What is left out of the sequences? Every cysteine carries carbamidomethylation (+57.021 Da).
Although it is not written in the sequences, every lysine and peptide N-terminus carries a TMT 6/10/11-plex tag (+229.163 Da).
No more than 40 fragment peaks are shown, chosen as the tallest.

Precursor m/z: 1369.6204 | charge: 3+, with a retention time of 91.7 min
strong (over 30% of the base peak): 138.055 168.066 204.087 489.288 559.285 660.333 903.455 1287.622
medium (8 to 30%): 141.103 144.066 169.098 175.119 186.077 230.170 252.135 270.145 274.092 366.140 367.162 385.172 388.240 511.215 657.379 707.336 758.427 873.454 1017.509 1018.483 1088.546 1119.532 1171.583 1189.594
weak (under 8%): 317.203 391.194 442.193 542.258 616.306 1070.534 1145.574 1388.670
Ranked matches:
* SATPATDGSATPATDGSVT[Phospho]PATDGS[Phospho]ITPATDGSVTPATDR (prob. 0.20)
* SATPATDGSATPATDGS[Phospho]VT[Phospho]PATDGSITPATDGSVTPATDR (prob. 0.10)
* SATPATDGSATPATDGSVT[Phospho]PAT[Phospho]DGSITPATDGSVTPATDR (prob. 0.10)
* SATPATDGSATPAT[Phospho]DGSVT[Phospho]PATDGSITPATDGSVTPATDR (prob. 0.10)
These differ only in where the modification sits.
Precursor neutral mass: 4105.839 Da
Matched peaks (best match): 141.10: int. PA-28; 169.10: int. PA; 175.12: y1; 230.17: whole tag; 252.14: int. ATP-18; 270.15: int. ATP; 317.20: b1; 385.17: int. PATD; 388.24: b2; 391.19: y3; 442.19: int. PATDG; 489.29: b3; 542.26: y5-17; 559.29: y5; 657.38: b5; 660.33: y6; 758.43: b6; 873.45: b7; 903.46: y9; 1017.51: b9; 1018.48: y10; 1070.53: b10-18; 1088.55: b10; 1119.53: y11; 1171.58: b11-18; 1189.59: b11; 1287.62: y13; 1388.67: y14

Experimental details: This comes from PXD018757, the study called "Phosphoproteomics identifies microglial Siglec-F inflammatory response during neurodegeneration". The sample is from Mus musculus. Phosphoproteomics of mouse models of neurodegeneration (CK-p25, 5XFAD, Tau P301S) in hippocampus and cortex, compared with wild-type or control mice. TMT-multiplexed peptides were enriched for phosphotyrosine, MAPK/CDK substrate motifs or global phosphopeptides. Sample conditions: method: TMT labelled, phosphopeptide enrichment, LC-MS/MS. Proteins were cut into peptides with trypsin. Fragmentation | HCD.